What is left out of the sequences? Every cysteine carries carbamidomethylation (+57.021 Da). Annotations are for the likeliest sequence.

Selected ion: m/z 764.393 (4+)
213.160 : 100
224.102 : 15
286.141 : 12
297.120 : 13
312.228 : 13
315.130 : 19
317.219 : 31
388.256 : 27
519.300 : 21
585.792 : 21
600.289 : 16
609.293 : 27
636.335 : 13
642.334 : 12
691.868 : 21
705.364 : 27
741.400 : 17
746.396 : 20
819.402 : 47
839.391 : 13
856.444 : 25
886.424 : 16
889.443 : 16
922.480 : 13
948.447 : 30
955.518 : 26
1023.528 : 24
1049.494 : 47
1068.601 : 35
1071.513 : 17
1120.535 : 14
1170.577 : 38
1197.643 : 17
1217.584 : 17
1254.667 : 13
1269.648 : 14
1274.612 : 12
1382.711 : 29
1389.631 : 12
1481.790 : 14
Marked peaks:
317.219,y3+ +LGK
388.256,y4+ +A
519.300,y5+ +M
705.364,y7+ +GE
819.402,y8+ +N
948.447,y9+ +E
1049.494,y10+ +T
1120.535,y11+ +A
1217.584,y12+ +P
609.293,y12++
1274.612,y13+ +G
1389.631,y14+ +D
213.160,b2+ +VI
312.228,b3+ +V
856.444,b8+
955.518,b9+ +V
1068.601,b10+ +I
1197.643,b11+ +E
1254.667,b12+ +G
1382.711,b13+ +Q
691.868,b13++
1481.790,b14+ +V
741.400,b14++
600.289,y12-H2O++
297.120,int EGQ-H2O
315.130,int EGQ
Ranked matches:
  VIVSEGDRVIEGQVLADGPATENGEMALGK [0.99]
Mods: none | Elemental formula: C129H216N36O47S | Matched intensity: 73% | Cleavages seen: 20 of 29 | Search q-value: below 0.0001 | Protein's organism: Streptomyces peucetius | Observed mass: 3053.543 Da | Order taken from the database: V1-I2, S4-R8, L15-A16, G24-E25, L28-K30

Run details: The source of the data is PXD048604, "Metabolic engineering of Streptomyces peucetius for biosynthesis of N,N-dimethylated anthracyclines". Sample from Streptomyces peucetius subsp. caesius. Proteolytic enzyme: trypsin. Peptides were fragmented with HCD and the spectra were recorded on Q Exactive HF.